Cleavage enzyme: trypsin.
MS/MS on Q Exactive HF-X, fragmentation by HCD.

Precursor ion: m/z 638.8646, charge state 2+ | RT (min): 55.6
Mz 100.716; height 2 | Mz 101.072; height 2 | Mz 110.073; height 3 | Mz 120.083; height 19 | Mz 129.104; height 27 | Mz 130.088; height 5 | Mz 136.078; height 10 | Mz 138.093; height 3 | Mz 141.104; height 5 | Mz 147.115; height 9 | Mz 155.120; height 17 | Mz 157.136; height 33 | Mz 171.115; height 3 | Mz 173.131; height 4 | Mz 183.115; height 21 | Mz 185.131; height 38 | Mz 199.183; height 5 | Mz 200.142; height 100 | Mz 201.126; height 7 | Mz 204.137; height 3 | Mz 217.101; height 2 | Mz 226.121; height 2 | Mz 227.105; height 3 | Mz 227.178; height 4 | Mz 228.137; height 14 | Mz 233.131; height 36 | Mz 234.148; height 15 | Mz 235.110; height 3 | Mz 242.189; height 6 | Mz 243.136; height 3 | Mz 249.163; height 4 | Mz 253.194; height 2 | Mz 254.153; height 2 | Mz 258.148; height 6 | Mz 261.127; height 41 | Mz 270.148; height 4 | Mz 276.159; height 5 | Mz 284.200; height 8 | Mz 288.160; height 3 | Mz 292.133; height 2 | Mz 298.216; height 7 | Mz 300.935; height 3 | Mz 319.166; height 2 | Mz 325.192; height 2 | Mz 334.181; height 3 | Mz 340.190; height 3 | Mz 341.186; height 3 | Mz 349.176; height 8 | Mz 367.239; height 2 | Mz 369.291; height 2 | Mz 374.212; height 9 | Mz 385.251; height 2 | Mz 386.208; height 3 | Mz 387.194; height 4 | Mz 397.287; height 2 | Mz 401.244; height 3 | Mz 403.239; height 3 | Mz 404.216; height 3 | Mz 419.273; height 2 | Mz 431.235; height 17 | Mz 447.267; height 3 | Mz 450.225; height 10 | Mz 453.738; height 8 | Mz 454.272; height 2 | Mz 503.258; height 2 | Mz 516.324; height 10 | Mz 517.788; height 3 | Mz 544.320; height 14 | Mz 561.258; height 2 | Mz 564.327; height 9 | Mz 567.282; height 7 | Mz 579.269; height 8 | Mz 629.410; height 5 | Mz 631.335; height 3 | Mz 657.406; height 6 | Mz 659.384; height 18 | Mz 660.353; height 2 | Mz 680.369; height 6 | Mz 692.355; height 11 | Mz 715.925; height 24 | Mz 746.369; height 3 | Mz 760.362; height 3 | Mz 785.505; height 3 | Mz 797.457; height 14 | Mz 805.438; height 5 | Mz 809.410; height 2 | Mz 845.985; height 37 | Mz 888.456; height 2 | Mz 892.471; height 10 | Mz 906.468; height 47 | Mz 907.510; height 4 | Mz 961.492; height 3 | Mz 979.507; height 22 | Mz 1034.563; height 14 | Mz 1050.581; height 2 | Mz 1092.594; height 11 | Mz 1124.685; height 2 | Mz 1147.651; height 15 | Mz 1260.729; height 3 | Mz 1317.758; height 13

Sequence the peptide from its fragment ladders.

The precursor sits at m/z 638.8646 with charge 2+, so the neutral mass is 1275.715 Da.

y ions, from the C-terminus, starting at water plus a proton (19.018):
y1 147.115: +128.097 = K
y2 234.148: +87.033 = S
y3 349.176: +115.028 = perhaps D
y4 450.225: +101.049 = T
y5 579.269: +129.044 = E
y6 692.355: +113.086 = L/I
y7 805.438: +113.083 = L/I
y8 892.471: +87.033 = S
y9 979.507: +87.036 = S
y10 1092.594: +113.087 = L/I
Between the last y ion and the whole peptide (MH+): 184.13 = perhaps A + L/I (order unknown)

b ions in order from the N-terminus, measured from a proton (1.007):
b2 185.131: +184.124 = perhaps A + L/I (order unknown)
b3 298.216: +113.085 = L/I
b4 385.251: +87.035 = S

Result: [184.124 Da]LSSLLET[115.028 Da]SK, incomplete where a mass is shown. I and L are not distinguished.

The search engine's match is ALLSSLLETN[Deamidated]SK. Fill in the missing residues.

Gap 184.124 -> AL (184.121)
Gap 115.028 -> N[Deamidated] (115.027)
Peptide mass: 1275.692 Da (calculated).

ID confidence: 99%
Assignments: 129.104 y1-H2O, 130.088 y1-NH3, 147.115 y1, 157.136 a2, 185.131 b2, 234.148 y2, 270.148 LSS-H2O internal, 288.160 LSS internal, 298.216 b3, 349.176 y3, 367.239 b4-H2O, 385.251 b4, 401.244 LLSS internal, 450.225 y4, 454.272 b5-H2O, 561.258 y5-H2O, 579.269 y5, 692.355 y6, 805.438 y7, 892.471 y8, 961.492 y9-H2O, 979.507 y9, 1092.594 y10